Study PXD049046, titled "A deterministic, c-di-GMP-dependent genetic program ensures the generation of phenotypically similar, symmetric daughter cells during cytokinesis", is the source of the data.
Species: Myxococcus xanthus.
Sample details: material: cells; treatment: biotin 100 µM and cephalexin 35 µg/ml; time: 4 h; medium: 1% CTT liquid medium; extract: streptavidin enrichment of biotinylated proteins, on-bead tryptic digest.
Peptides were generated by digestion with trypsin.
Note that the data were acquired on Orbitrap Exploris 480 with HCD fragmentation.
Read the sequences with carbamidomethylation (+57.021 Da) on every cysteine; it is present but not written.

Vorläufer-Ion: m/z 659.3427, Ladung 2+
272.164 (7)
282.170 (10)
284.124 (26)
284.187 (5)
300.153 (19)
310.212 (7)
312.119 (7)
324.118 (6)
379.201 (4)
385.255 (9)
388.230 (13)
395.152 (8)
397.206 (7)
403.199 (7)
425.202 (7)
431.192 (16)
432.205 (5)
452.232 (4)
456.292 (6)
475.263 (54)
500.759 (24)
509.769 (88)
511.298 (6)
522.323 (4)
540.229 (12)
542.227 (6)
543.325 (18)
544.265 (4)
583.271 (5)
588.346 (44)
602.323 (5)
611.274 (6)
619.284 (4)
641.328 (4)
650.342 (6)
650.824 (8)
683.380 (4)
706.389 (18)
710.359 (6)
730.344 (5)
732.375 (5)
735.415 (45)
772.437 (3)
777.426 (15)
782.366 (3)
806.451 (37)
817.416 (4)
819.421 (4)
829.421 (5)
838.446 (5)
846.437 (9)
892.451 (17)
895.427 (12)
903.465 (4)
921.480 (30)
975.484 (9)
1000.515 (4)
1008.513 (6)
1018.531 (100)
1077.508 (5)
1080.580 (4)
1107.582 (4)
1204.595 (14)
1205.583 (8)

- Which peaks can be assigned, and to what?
  m/z 388.230: y4
m/z 475.263: y5
m/z 588.346: y6
m/z 735.415: y7
m/z 806.451: y8
m/z 921.480: y9
m/z 1018.531: y10
m/z 509.769: y10^2+
m/z 1204.595: y12
m/z 300.153: b3
m/z 397.206: b4
m/z 583.271: b6
m/z 730.344: b7
m/z 903.465: y9-H2O
m/z 1000.515: y10-H2O
m/z 500.759: y10-H2O^2+
m/z 379.201: b4-H2O
m/z 272.164: a3
m/z 650.342: p-H2O^2+
m/z 650.824: p-NH3^2+
m/z 284.124: GEP internal
m/z 431.192: PDAF internal

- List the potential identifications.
  1. LGEPDAFISGVGR - 0.99

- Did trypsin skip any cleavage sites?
  None were missed.

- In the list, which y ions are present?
  y4, y5, y6, y7, y8, y9, y10 and y12.

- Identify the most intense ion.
  m/z 1018.531, ion y10, the last 10 residues (PDAFISGVGR), charge 1+.

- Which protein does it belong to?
  Acetyl-coenzyme A carboxylase carboxyl transferase subunit beta (accD, A0A4Y6C831), residues 107 to 119.